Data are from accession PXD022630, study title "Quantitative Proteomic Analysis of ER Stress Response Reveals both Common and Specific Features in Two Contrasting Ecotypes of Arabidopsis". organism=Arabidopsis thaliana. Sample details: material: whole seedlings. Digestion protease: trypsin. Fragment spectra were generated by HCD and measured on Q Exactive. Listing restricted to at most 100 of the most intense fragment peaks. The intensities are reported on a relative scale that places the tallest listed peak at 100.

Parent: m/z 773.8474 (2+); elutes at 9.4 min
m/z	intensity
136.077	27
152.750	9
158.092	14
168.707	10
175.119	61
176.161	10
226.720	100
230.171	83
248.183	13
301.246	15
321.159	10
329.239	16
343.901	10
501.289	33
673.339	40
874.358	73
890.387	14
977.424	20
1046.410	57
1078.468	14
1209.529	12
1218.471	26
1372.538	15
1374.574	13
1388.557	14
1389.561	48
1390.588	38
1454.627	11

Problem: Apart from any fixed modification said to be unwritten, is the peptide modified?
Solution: Affirmative: a TMT 6/10/11-plex tag on the N-terminus and carbamidomethylation on C6.

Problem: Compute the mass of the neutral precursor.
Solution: 1545.680 Da = 2 × (m/z − 1.00728).

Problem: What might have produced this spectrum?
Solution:
- (tmt)-VGDGDC(cam)GSTMYR (good, 90%)

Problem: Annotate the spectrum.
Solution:
- imm(Y), 136.077
- y1-NH3+, 158.092
- y1+, 175.119
- intact tag, 230.171
- a1+, 301.246
- y2-NH3+, 321.159
- b1+, 329.239
- b3+, 501.289
- b5+, 673.339
- y7+, 874.358
- b7+, 890.387
- b8+, 977.424
- y9+, 1046.410
- b9+, 1078.468
- b10+, 1209.529
- y11+, 1218.471

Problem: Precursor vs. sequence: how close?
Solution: The error is +3.1 ppm, given a calculated m/z of 773.8450.